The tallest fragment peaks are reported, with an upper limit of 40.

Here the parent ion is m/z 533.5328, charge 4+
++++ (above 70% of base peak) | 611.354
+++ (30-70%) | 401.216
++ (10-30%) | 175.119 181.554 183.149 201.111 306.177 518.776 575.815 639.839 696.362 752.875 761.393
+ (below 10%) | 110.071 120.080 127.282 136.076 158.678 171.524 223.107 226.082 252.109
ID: HNAAMKALQALQNEPIPER
Confidence: strong
Precursor mass error: +0.8 ppm; Matched intensity: 66%; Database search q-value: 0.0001; From protein: Double-stranded RNA-binding protein Staufen homolog 2 (STAU2, Q9NUL3); Residues: 169-187; Organism: Homo sapiens; Precursor neutral mass: 2130.102 Da; Order not shown by the fragments: H1-N2, A3-A10, L11-N13, P15-I16, P17-E18
Fragment ions: y1 175.119, y3 401.216, y3 2+ 201.111, y5 611.354, y5 2+ 306.177, b2 252.109, b10 2+ 518.776, b13 2+ 696.362, immonium H 110.071

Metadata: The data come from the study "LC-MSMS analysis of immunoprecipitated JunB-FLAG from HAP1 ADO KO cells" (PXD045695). The origin of the sample is Homo sapiens. The study asks whether N-terminal cysteine proteins are acetylated by NatA or oxidised by the oxygen-sensing enzyme ADO. Here, FLAG-tagged JunB was immunoprecipitated from ADO knockout HAP1 cells treated with control siRNA or siRNA against NAA10 or NAA20, with two biological replicates each. The JunB N-terminal acetylation status was then determined by LC-MS/MS. Conditions of this sample: strain: HAP1; material: cells; genotype: ADO knockout, transfected with JUNB-FLAG plasmid; health: chronic myelogenous leukemia derived cell line; treatment: non-targeting control siRNA; dose: 25 nM siRNA; medium: IMDM; extract: JUNB-FLAG immunoprecipitation (Flag-Trap), Arg-C digest. Instrument: Orbitrap Eclipse, HCD.